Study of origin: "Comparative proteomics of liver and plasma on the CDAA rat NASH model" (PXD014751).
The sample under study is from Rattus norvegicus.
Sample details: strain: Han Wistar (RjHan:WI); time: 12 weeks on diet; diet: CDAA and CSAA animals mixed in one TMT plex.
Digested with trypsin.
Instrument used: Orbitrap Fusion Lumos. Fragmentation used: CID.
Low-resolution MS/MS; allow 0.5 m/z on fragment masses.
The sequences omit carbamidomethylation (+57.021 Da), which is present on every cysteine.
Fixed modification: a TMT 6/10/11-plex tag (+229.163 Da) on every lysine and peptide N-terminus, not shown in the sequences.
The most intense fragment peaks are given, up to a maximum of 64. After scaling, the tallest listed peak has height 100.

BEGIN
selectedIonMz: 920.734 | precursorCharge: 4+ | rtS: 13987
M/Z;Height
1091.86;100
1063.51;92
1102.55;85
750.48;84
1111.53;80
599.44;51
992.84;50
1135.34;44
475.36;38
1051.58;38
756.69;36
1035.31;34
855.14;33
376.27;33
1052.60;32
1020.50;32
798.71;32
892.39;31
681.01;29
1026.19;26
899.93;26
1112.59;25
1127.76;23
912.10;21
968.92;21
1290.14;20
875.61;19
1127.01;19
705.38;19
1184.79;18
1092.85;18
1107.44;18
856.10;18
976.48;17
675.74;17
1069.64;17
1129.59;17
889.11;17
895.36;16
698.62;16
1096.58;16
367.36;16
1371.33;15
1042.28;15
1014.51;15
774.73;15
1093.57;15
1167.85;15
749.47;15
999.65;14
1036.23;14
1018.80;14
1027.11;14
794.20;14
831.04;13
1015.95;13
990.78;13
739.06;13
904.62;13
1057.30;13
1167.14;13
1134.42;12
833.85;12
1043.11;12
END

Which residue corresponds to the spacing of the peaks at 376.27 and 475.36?
The residue matching the gap of 99.09 is valine (V), residue mass 99.07.

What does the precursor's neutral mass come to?
3678.907 Da. Working: subtract the proton mass 1.00728 from the m/z, then multiply by 4.

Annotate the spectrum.
376.27 (y1 +K), 475.36 (y2 +V), 705.38 (y4 +TE), 681.01 (b8(2+)), 794.20 (b10(2+) +PE), 875.61 (b11(2+) +Y), 999.65 (b13(2+) +TF), 1035.31 (b14(2+) +A), 1091.86 (b15(2+) +I), 1127.01 (b16(2+) +A), 1184.79 (b17(2+) +D), 1371.33 (b20(2+) +EED), 990.78 (b13-H2O(2+)), 1026.19 (b14-H2O(2+))

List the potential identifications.
VLEVAKDFPEYTFAIADEEDYATEVK - 0.99

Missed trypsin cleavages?
Cleavage did not occur after K6; the total is 1.

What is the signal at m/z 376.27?
You are looking at y1 at m/z 376.27, which corresponds to the last residue (K), charge 1+.